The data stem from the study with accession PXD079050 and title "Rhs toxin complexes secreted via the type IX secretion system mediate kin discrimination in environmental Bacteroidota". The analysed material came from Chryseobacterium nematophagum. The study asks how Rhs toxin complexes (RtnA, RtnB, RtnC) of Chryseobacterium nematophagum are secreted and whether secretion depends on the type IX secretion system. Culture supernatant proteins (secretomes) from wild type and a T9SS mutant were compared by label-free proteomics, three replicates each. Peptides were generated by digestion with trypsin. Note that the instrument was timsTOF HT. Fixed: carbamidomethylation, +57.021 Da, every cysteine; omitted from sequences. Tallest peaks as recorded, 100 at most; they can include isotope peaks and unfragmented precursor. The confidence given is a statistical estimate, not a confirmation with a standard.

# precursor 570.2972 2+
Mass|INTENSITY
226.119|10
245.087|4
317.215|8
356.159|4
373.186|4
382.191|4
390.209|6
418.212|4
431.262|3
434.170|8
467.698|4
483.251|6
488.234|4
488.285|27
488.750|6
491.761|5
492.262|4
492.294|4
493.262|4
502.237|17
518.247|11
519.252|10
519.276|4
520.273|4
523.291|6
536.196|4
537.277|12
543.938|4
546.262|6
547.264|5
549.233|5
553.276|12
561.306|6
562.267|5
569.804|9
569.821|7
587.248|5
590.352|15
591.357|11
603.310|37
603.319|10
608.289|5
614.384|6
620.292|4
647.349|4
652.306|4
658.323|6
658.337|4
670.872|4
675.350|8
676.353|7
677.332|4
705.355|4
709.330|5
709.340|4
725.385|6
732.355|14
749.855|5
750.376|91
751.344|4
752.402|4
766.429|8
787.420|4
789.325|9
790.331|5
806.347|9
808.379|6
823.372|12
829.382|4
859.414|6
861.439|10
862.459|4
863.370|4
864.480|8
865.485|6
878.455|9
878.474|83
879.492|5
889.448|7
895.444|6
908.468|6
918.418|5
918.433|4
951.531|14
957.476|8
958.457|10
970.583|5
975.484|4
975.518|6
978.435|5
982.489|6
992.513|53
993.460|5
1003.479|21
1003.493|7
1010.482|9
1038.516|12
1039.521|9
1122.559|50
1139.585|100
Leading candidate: FNKFDGNLGK
How sure: 99%
Modified residues: none; Monoisotopic mass: 1138.5771 Da; Precursor mass error: +2.4 ppm; Share of listed intensity explained: 48%; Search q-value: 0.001; Precursor neutral mass: 1138.580 Da; Specificity: one end was not made by the enzyme; Residues whose order the peaks leave open: L8-G9
Peak annotations: 317.215 [y3]; 431.262 [y4]; 488.285 [y5]; 603.310 [y6]; 750.376 [y7]; 878.474 [y8]; 992.513 [y9]; 390.209 [b3]; 537.277 [b4]; 652.306 [b5]; 709.330 [b6]; 823.372 [b7]; 993.460 [b9]; 732.355 [y7-H2O]; 861.439 [y8-NH3]; 245.087 [b2-NH3]; 373.186 [b3-NH3]; 519.276 [b4-H2O]; 806.347 [b7-NH3]; 918.433 [b8-H2O]; 975.484 [b9-H2O]; 488.234 [b9-H2O^2+]; 1139.585 [precursor]; 434.170 [int(FDGN)]